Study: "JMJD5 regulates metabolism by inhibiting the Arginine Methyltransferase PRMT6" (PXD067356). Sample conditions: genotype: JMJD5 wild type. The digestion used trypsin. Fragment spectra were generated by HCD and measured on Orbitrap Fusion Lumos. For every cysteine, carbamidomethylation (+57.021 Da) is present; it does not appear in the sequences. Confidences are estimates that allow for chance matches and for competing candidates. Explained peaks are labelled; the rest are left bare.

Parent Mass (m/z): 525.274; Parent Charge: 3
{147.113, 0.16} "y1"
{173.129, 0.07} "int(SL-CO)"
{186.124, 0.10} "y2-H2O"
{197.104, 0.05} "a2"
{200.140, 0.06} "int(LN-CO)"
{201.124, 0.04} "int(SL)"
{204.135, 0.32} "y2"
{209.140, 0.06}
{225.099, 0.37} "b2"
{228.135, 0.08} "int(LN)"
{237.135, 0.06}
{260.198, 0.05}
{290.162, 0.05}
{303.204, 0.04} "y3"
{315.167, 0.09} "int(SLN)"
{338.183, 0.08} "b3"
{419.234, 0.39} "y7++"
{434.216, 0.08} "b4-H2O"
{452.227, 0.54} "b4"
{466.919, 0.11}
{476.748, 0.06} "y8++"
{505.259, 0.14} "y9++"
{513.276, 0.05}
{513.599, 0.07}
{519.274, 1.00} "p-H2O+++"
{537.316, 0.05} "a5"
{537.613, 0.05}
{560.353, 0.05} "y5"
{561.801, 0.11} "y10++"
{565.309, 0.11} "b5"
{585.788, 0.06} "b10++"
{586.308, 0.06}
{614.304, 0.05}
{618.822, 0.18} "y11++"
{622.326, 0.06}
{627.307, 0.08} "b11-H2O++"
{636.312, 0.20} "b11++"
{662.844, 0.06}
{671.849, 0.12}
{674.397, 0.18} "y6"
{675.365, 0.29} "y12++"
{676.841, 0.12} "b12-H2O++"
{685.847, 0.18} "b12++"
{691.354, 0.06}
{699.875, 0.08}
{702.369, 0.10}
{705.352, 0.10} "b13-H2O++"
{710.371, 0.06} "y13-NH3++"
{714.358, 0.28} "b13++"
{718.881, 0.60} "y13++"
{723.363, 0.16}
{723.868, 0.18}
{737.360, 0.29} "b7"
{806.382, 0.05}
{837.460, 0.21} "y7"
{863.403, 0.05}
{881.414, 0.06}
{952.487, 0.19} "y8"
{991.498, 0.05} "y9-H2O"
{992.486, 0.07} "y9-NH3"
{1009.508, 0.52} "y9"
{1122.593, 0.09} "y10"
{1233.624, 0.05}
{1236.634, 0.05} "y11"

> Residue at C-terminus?
It is lysine (K).

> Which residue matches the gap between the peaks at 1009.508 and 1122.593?
Gap of 113.085 observed, consistent with residue mass 113.084 for leucine or isoleucine (L/I).

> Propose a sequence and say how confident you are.
HSLNIGDYNRTVGK
Probability correct: 99%

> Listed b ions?
b2, b3, b4, b5, b7, b10, b11, b12 and b13.

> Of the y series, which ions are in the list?
y1, y2, y3, y5, y6, y7, y8, y9, y10, y11, y12 and y13.

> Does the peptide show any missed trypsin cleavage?
1, after R10.

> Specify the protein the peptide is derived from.
Trinucleotide repeat-containing gene 6A protein (TNRC6A, Q8NDV7, Homo sapiens), residues 1244 to 1257; number of other genes with the same peptide: 1.